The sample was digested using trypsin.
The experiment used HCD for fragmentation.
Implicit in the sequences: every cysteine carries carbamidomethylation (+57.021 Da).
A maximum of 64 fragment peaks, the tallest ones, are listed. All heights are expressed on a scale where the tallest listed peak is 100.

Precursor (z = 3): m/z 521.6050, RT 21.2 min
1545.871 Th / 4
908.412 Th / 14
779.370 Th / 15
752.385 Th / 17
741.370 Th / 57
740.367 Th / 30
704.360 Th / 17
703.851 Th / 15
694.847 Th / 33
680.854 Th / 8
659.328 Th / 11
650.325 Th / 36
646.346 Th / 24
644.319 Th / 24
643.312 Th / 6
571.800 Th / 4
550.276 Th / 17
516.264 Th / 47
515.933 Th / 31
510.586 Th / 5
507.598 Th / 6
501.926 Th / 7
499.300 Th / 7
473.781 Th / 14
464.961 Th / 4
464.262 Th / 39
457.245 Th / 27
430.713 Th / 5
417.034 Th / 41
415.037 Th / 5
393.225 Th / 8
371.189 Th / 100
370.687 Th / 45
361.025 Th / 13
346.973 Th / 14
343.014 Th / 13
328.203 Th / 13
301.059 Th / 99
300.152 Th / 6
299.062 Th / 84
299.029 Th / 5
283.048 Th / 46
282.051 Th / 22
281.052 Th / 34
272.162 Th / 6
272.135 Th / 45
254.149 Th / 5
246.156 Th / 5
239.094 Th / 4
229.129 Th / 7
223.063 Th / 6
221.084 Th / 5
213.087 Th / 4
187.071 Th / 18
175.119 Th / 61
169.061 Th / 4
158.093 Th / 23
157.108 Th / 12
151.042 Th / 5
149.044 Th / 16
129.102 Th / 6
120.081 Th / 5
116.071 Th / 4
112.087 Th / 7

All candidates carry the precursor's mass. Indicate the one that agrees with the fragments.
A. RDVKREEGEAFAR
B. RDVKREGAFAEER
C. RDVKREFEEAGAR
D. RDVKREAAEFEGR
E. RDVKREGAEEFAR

Option A: RDVKREEGEAFAR. Matched b and y ion counts: 16 for A, 9 for B, 11 for C, 9 for D and 12 for E.

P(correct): 99%
Ion assignments: 112.087 -> immonium R-NH3; 120.081 -> immonium F; 157.108 -> y1-H2O; 158.093 -> y1-NH3; 175.119 -> y1; 229.129 -> y2-NH3; 246.156 -> y2; 272.135 -> b2; 328.203 -> b5++; 393.225 -> y3; 457.245 -> b7++; 464.262 -> y4; 499.300 -> b4; 515.933 -> p-NH3+++; 516.264 -> p-NH3+++ M+1; 550.276 -> b9++; 646.346 -> y11++; 650.325 -> y6; 659.328 -> b11++; 694.847 -> b12++; 703.851 -> y12++; 779.370 -> y7; 908.412 -> y8